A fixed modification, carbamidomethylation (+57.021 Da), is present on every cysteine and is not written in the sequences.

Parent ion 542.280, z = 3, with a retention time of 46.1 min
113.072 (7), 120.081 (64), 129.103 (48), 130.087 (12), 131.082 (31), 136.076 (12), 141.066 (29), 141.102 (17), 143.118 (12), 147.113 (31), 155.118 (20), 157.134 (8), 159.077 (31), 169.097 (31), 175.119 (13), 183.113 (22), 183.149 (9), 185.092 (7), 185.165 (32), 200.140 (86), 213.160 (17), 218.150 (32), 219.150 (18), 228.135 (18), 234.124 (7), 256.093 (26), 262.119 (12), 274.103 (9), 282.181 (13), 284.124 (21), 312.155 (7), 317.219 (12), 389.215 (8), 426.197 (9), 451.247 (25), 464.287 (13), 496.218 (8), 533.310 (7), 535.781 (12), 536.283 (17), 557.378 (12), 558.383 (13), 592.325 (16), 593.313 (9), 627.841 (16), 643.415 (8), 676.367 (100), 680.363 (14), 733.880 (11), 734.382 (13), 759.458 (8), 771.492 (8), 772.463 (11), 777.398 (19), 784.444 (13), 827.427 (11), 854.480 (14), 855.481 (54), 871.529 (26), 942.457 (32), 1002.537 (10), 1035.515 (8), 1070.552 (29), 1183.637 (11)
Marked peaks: 120.08: Imm-F | 129.10: y1-H2O | 130.09: y1-NH3 | 131.08: a2 | 141.07: b2-H2O | 141.10: internal-PA-CO | 147.11: y1 | 159.08: b2 | 169.10: internal-PA | 200.14: y2-H2O | 218.15: y2 | 256.09: b3-H2O | 274.10: b3 | 282.18: internal-PAI | 284.12: internal-DPA | 317.22: y3 | 451.25: y12+++ | 464.29: y4 | 535.78: y9++ | 592.33: y10++ | 627.84: y11++ | 676.37: y12++ | 680.36: y6 | 733.88: y13++ | 734.38: y13++ isotope | 777.40: y14++ | 827.43: y7 | 942.46: y8 | 1070.55: y9 | 1183.64: y10
Potential peptides:
1. ASDPAIKDFSEFVAK 99%
Formula: C74H113N17O24; Theoretical neutral mass: 1623.8144 Da; Bond coverage: 13 of 14; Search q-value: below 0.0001; Protein: Sulfatase-like hydrolase/transferase (GPY51_16765, A0A6L9JM76); Protein's organism: Photorhabdus laumondii; Observed mass: 1623.818 Da; Residues whose order the peaks leave open: S10-E11

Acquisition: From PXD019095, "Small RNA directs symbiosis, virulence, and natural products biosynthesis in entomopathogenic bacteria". This sample is of Photorhabdus laumondii origin. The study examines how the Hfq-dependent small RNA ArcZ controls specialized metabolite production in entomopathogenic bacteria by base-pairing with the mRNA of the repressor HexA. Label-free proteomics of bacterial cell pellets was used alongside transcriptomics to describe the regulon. The proteins underwent trypsin digestion. Acquired on Q Exactive.